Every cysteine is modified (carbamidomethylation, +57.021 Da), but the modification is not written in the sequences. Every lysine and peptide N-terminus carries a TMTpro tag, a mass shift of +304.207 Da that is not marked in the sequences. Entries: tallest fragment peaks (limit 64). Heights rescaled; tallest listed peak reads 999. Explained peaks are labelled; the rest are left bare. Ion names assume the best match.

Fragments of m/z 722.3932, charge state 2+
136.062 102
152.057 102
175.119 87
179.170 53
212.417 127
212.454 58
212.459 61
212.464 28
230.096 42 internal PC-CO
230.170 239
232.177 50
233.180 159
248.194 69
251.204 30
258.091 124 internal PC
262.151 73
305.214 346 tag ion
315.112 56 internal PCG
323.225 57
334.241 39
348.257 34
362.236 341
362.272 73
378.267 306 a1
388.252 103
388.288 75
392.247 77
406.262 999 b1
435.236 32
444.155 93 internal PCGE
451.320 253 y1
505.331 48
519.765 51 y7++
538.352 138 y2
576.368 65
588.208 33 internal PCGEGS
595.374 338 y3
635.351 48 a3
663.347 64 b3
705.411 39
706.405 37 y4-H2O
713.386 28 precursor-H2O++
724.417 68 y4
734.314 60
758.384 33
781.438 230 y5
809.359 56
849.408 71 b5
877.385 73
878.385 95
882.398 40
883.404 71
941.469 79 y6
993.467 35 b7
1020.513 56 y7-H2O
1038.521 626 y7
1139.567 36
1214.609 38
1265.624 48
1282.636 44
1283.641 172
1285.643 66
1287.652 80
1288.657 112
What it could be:
* TPCGEGSK (almost certain)
Modified residues: only the fixed ones; Formula: C48[13C]14H104N12[15N]4O20S; Monoisotopic mass: 1442.7685 Da; Mass error: +2.3 ppm; Source protein: Small ribosomal subunit protein uS10 (Rps20, P60867); Precursor neutral mass: 1442.772 Da

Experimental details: Source organism: Mus musculus. The sample: run type: fraction series; material: leukemia cells from xenograft; health: CRLF2-rearranged Ph-like B-cell acute lymphoblastic leukemia; treatment: ruxolitinib in vivo; extract: TiO2 phosphopeptide enrichment; mixed channels: ruxolitinib 0, 3, 7, 28, 56 days in two xenograft models; fraction: 17. Digested with trypsin. The mass spectrometer used was Q Exactive HF, with HCD as the fragmentation method.